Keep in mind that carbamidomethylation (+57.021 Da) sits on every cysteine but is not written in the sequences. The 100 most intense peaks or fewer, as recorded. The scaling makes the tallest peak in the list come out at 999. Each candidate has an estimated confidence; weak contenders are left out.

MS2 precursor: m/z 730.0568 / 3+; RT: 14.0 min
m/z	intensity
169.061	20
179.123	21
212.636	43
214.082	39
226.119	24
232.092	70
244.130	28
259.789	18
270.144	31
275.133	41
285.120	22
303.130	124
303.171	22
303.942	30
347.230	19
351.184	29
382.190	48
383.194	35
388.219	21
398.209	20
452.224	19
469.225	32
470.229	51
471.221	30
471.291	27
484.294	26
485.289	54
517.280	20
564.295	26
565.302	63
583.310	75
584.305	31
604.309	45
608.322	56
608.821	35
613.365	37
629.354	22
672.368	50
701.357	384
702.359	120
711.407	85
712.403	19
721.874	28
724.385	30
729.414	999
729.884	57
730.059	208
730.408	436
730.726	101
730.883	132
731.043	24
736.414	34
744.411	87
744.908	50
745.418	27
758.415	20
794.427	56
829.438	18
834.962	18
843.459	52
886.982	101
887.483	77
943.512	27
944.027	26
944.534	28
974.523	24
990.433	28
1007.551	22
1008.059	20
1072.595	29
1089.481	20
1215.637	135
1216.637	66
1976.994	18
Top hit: SSGALSVDKKPTSTKPSSSAPR
Probability correct: 0.99
Chemical formula: C91H158N28O34; Calculated monoisotopic mass: 2187.1495 Da; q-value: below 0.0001; Observed mass: 2187.149 Da
Annotated peaks:
  701.36 y7+
  730.06 precursor+++
  1215.64 y12+
  303.13 b4+
  702.36 y7+ isotope
  886.98 y17++
  744.41 b15++
  887.48 y17++ isotope
  232.09 b3+
  1216.64 y12+ isotope
  608.32 y12++
  843.46 y16++
  672.37 y13++
  744.91 b15++ isotope
  604.31 y6+
  275.13 a4+
  214.08 b3-H2O+
  608.82 y12++ isotope
  736.41 y14++
  584.31 b7-H2O+
  724.39 precursor-NH3+++
  351.18 y7++
  244.13 internal-DK
  943.51 y18++
  471.29 internal-VDKK
  1007.55 y20++
  285.12 b4-H2O+
  517.28 y5+
  398.21 b5-H2O+
  1008.06 y20++ isotope
  834.96 y16-NH3++

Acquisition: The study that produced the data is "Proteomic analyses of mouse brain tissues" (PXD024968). Derived from Mus musculus. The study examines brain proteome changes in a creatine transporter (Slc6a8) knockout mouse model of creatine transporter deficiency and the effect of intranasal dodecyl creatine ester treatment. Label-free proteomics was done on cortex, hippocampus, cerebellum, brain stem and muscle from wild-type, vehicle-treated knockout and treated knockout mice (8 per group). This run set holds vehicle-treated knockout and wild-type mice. enzyme=trypsin. Fragmentation was carried out by HCD, with Q Exactive HF as the instrument.